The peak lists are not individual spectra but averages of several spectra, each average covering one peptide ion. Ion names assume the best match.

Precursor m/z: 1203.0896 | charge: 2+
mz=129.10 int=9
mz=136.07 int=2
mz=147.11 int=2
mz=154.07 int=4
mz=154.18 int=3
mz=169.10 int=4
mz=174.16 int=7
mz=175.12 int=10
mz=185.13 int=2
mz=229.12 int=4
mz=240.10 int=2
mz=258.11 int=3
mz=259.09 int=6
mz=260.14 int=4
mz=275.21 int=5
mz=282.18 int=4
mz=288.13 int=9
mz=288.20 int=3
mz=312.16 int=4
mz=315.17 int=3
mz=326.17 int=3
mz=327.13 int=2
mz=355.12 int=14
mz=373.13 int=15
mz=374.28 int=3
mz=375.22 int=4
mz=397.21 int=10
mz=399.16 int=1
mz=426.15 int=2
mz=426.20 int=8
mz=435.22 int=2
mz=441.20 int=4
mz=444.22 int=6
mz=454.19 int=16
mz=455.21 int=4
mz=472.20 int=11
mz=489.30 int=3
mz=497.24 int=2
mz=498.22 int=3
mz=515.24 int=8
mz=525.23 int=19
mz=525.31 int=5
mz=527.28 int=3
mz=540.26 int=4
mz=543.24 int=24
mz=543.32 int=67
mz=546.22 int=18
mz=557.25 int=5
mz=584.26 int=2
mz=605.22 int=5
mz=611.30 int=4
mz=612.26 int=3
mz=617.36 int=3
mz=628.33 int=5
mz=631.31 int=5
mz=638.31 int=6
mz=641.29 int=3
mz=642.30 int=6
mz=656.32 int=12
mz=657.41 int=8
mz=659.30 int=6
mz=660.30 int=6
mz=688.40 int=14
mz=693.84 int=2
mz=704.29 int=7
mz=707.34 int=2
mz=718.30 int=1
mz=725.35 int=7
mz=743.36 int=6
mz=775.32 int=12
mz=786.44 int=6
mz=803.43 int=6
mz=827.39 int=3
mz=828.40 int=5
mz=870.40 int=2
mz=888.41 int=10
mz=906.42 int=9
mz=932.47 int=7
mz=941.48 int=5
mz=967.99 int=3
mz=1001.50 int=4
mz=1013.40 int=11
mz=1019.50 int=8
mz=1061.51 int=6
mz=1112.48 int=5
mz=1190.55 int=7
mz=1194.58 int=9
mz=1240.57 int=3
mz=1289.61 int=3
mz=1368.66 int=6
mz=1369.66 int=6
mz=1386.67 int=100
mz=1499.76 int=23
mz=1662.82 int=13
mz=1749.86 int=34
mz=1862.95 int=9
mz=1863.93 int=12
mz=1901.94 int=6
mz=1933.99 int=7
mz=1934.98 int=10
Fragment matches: {"y1 +K": 147.11, "y2 +K": 275.21, "y3 +V": 374.28, "y4 +D": 489.30, "y5 +Q": 617.36, "y6 +A": 688.40, "y7 +D": 803.43, "y8 +E": 932.47, "y9 +E": 1061.51, "y10 +E": 1190.55, "y11 +V": 1289.61, "y12 +P": 1386.67, "y12 2+": 693.84, "y13 +L": 1499.76, "y14 +Y": 1662.82, "y15 +S": 1749.86, "y16 +I": 1862.95, "y17 +A": 1933.99, "b3 +EGA": 258.11, "b4 +D": 373.13, "b5 +V": 472.20, "b6 +A": 543.24, "b7 +I": 656.32, "b8 +S": 743.36, "b9 +Y": 906.42, "b10 +L": 1019.50, "y1-H2O": 129.10, "y12-H2O": 1368.66, "b3-H2O": 240.10, "b4-H2O": 355.12, "b5-H2O": 454.19, "b6-H2O": 525.23, "b7-H2O": 638.31, "b8-H2O": 725.35, "b9-H2O": 888.41, "b10-H2O": 1001.50, "a5": 444.22, "a6": 515.24, "a7": 628.33, "precursor-NH3 2+": 1194.58, "internal AI": 185.13, "internal VE": 229.12, "internal EE": 259.09, "internal PVE": 326.17, "internal AISY": 435.22, "internal PVEE": 455.21, "internal PVEEE": 584.26, "imm(Y)": 136.07, "y12-H2O M+1": 1369.66, "y16 M+1": 1863.93, "y17 M+1": 1934.98}
Best candidate: EGADVAISYLPVEEEDAQDVKK [firm, 99%]
Formula: C104H165N25O40; Theoretical neutral mass: 2404.1646 Da; Protein: Uncharacterized oxidoreductase YghA (yghA, P0AG84); Species: Escherichia coli; Residues the ladder does not order: E1-A3

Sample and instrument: The biological material was derived from Escherichia coli. Fragmentation: HCD.